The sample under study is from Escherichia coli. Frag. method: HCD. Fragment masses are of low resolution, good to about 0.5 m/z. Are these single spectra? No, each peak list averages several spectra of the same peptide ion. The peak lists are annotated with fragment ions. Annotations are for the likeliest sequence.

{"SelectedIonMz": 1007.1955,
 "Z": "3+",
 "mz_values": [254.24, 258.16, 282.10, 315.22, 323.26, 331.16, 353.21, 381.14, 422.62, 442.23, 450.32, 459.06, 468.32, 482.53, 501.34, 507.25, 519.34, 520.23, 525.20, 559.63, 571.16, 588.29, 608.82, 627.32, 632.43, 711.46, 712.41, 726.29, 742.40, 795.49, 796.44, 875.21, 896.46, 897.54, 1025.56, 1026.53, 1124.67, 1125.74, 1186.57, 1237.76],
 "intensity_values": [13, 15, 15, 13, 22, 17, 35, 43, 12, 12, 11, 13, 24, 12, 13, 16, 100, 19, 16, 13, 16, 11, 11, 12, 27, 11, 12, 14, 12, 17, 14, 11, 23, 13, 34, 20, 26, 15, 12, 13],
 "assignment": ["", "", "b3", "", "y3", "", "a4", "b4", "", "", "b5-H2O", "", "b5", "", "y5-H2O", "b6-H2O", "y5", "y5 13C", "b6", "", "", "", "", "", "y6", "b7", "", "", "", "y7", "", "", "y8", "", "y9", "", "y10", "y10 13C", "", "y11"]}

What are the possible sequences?
Q[-17.0265]VAVSGWQENSGVSLEQLVETYLPVGL[+6.0201]K
Conf.: confident
Also possible: -

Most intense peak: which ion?
You are looking at y5 at m/z 519.34, which corresponds to the last 5 residues (PVGLK), charge 1+.